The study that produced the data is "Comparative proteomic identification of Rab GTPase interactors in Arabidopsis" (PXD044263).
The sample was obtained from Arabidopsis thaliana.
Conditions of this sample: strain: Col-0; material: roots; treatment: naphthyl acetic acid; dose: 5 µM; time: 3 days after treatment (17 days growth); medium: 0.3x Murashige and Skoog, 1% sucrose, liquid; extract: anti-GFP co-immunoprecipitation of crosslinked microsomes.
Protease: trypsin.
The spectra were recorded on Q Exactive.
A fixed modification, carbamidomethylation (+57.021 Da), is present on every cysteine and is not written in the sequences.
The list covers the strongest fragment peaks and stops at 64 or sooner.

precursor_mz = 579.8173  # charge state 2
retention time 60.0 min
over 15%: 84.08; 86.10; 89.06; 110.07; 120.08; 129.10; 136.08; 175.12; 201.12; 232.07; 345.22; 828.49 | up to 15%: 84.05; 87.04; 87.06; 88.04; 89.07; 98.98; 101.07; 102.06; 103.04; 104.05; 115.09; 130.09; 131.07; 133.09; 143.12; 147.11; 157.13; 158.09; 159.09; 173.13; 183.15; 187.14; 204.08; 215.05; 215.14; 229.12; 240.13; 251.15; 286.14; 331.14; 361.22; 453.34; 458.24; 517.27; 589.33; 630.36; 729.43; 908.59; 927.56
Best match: ACVVVLGDLGR - secure, 99%
Modified residues: only the fixed ones; Monoisotopic mass: 1157.6227 Da; Precursor mass error: -2.3 ppm; Share of listed intensity explained: 39%; Bond coverage: 7 of 10; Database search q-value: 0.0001
Peak labels:
86.10  L/I immonium
232.07  b2
175.12  y1
345.22  y3
828.49  y8
729.43  y7
331.14  b3
630.36  y6
927.56  y9
517.27  y5
158.09  y1-NH3
88.04  D immonium
286.14  internal LGD
204.08  a2